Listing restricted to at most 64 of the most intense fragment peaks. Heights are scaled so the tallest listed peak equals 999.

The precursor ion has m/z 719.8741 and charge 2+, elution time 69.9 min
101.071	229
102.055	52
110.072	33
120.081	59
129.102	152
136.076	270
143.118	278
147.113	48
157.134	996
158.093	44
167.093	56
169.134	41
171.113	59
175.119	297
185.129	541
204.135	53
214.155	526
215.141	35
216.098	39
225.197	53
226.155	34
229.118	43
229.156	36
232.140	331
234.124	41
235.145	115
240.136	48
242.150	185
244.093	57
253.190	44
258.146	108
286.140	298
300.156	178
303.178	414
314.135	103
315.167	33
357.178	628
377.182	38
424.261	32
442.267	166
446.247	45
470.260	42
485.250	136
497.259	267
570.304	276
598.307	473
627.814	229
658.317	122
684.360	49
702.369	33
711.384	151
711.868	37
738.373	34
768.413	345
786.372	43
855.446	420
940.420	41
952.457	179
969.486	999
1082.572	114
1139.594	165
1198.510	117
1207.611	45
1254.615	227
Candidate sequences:
#1 ALDGINSGITH(cam)AGR [0.90]
Modifications: carbamidomethylation on H11
Calculated mass: 1437.7324 Da
Mass error: +0.8 ppm
Share of listed intensity explained: 76%
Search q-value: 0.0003
Source protein: Suprabasin (SBSN, Q6UWP8)
Fragment ions:
- y(1), 175.119
- y(2), 232.140
- y(3), 303.178
- y(4), 497.259
- y(5), 598.307
- y(6), 711.384
- y(7), 768.413
- y(8), 855.446
- y(9), 969.486
- y(9)++, 485.250
- y(10), 1082.572
- y(11), 1139.594
- y(11)++, 570.304
- y(12), 1254.615
- y(12)++, 627.814
- y(13)++, 684.360
- b(2), 185.129
- b(3), 300.156
- b(4), 357.178
- b(5), 470.260
- b(12), 1207.611
- y(1)-NH3, 158.093
- y(9)-NH3, 952.457
- a(2), 157.134
- a(5), 442.267
- int GI-CO, 143.118
- int GI, 171.113
- int IT, 215.141
- int LD, 229.118
- int SGI-H2O, 240.136
- int SGI, 258.146
- int LDG, 286.140
- int INS, 315.167
- imm. H, 110.072

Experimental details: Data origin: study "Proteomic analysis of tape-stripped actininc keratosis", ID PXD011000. Organism: Homo sapiens. The sample: material: skin stratum corneum (tape strip); clinical group: normal skin. Proteolytic enzyme: trypsin. Instrument: Q Exactive; fragmentation: HCD.